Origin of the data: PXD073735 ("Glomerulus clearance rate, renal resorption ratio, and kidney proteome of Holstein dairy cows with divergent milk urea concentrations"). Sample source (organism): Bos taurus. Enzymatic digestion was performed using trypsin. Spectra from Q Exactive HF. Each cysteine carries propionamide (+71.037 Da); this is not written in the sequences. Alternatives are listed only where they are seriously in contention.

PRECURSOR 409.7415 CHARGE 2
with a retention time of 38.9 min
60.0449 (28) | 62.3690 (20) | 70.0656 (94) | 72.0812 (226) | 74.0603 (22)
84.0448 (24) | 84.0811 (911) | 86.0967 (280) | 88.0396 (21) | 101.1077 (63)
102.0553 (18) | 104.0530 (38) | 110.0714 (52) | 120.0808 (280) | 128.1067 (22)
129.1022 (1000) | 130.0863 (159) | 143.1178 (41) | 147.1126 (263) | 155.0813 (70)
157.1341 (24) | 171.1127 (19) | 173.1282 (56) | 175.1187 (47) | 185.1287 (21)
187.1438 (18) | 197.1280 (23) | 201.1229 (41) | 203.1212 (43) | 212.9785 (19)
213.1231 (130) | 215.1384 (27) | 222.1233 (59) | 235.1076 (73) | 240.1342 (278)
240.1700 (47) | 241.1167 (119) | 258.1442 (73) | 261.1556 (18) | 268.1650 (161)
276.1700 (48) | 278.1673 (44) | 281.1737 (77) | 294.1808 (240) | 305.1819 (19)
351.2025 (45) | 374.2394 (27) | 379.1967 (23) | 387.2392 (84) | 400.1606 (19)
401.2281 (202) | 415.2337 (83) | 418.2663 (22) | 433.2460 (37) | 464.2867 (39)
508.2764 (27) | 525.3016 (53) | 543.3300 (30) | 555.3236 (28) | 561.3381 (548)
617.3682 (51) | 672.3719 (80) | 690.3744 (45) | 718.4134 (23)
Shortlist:
#1 KEPGIFK (prob. 98%)
Mods: none
Chemical formula: C39H63N9O10
Precursor error: -1.6 ppm
Bonds covered: 5 of 6
Protein match: Flavin-containing monooxygenase 3 (FMO3, Q8HYJ9)
Residues: 177-183
Peptide ends: one end was not made by the enzyme
Order taken from the database: G4-I5
Peak labels: y(1)-18 129.1022, immonium K-17 84.0811, y(5) 561.3381, immonium L/I 86.0967, immonium F 120.0808, b(2)-18 240.1342, y(1) 147.1126, y(2) 294.1808, prec-17^2+ 401.2281, int PGI 268.1650, y(1)-17 130.0863, b(2)-17 241.1167, immonium P 70.0656, int PGIF 415.2337, b(6) 672.3719, y(5)^2+ 281.1737, b(2) 258.1442, int PG 155.0813, a(1) 101.1077, b(5) 525.3016, y(2)-18 276.1700, y(6) 690.3744, int GI-28 143.1178, y(4) 464.2867, b(5)-17 508.2764, immonium E-18 84.0448, int GI 171.1127, immonium E 102.0553